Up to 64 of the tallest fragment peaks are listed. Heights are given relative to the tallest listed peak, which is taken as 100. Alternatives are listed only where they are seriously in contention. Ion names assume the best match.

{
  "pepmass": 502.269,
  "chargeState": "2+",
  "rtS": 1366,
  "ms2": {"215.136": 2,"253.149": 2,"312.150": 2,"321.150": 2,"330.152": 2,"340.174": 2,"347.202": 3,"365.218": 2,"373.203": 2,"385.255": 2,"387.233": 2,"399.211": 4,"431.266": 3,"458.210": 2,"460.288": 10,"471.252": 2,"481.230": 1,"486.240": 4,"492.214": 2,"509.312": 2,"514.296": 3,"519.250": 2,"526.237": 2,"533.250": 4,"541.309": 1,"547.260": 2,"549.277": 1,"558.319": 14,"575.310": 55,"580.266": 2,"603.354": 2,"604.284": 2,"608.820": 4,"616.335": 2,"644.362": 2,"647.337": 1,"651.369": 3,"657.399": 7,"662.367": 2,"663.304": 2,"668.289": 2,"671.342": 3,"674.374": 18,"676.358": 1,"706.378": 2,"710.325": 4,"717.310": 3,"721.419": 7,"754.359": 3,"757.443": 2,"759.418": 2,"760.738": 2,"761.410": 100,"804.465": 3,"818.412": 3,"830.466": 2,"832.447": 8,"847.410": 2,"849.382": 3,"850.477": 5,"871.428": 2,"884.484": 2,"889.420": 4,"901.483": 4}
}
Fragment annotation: y3 +ATR at 347.202 | y4 +L at 460.288 | y5 +D at 575.310 | y6 +V at 674.374 | y7 +S at 761.410 | b3-H2O at 312.150 | a2 at 215.136
Suggested sequence: EISVDLATR
Assignment confidence: 99%
Modified residues: none | Intensity explained: 54% | Bond coverage: 5 of 8 | Protein match: Structural maintenance of chromosomes protein (PDIGIT_LOCUS3141, A0A9W4U6C5) | Precursor neutral mass: 1002.523 Da

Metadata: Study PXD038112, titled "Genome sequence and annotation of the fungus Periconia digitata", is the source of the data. Sample species: Periconia digitata. Recorded for this sample: strain: Y3 (CNCM I-4278); material: mycelium. The peptides come from proteins digested with trypsin. Instrument used: timsTOF Pro.